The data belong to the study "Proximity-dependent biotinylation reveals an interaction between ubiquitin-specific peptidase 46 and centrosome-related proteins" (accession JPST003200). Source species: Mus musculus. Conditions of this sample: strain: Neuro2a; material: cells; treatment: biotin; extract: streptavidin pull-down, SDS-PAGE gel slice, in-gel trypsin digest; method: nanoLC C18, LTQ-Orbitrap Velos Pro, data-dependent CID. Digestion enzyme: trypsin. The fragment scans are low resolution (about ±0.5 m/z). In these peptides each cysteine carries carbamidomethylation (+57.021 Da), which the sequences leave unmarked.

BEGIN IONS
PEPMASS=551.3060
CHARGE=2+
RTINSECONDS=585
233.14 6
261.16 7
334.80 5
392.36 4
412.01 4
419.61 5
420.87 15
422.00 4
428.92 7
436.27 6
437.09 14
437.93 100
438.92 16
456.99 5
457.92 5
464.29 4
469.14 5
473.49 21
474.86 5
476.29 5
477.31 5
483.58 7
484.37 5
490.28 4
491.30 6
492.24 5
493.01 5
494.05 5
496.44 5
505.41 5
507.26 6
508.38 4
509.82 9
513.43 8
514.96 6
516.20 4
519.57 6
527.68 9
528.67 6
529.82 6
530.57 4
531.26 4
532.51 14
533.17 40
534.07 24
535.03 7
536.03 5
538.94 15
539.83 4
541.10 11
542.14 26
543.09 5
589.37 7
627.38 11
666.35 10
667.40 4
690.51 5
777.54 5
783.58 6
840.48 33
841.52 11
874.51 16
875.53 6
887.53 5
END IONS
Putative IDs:
#1 VGAPSTGPFLR - 99%
Mods: none; Theoretical neutral mass: 1100.5978 Da; Precursor error: -0.4 ppm; Share of listed intensity explained: 29%; Cleavages seen: 6 of 10; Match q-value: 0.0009; Protein's organism: Mus musculus; Measured neutral mass: 1100.597 Da; Order not shown by the fragments: V1-G2, P8-R11
Ions assigned: {"y8++": 437.93, "y9++": 473.49, "b6": 513.43, "y4": 532.51, "y5": 589.37, "y6": 690.51, "y7": 777.54, "y8": 874.51, "y8 13C": 875.53}